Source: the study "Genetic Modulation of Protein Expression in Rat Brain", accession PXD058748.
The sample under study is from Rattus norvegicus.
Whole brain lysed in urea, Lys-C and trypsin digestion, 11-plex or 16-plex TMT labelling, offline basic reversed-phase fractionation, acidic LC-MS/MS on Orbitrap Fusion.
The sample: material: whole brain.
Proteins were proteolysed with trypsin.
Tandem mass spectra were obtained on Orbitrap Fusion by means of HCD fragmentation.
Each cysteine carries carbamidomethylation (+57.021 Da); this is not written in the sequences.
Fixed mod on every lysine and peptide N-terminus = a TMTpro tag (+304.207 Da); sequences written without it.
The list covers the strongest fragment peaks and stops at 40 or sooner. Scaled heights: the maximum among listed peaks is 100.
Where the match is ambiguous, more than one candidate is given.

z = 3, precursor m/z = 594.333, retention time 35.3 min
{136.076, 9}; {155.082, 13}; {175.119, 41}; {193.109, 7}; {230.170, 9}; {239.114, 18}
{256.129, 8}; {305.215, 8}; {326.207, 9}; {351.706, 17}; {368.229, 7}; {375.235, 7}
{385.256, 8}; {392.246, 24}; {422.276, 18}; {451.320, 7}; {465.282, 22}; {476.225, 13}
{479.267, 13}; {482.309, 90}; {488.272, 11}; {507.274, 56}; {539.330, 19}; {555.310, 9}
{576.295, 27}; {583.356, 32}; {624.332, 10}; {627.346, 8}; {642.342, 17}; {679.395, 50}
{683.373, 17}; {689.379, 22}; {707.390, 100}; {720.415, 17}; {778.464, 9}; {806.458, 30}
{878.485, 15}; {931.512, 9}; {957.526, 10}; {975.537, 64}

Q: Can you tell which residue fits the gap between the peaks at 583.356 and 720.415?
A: The residue matching the gap of 137.059 is histidine (H), residue mass 137.059.

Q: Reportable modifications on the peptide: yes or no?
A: The answer is no.

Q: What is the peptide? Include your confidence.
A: SDSLVPGTHTPPIR
Match confidence: 99%

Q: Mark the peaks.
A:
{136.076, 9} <?>; {155.082, 13} <internal-PG>; {175.119, 41} <y1>; {193.109, 7} <?>; {230.170, 9} <?>; {239.114, 18} <internal-TH>
{256.129, 8} <internal-PGT>; {305.215, 8} <whole tag>; {326.207, 9} <?>; {351.706, 17} <y6-H2O++>; {368.229, 7} <y3-NH3>; {375.235, 7} <?>
{385.256, 8} <y3>; {392.246, 24} <b1>; {422.276, 18} <?>; {451.320, 7} <?>; {465.282, 22} <y4-NH3>; {476.225, 13} <?>
{479.267, 13} <y9-H2O++>; {482.309, 90} <y4>; {488.272, 11} <y9++>; {507.274, 56} <b2>; {539.330, 19} <?>; {555.310, 9} <?>
{576.295, 27} <b3-H2O>; {583.356, 32} <y5>; {624.332, 10} <?>; {627.346, 8} <?>; {642.342, 17} <?>; {679.395, 50} <a4>
{683.373, 17} <?>; {689.379, 22} <b4-H2O>; {707.390, 100} <b4>; {720.415, 17} <y6>; {778.464, 9} <a5>; {806.458, 30} <b5>
{878.485, 15} <y8>; {931.512, 9} <?>; {957.526, 10} <y9-H2O>; {975.537, 64} <y9>

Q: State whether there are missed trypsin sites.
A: None.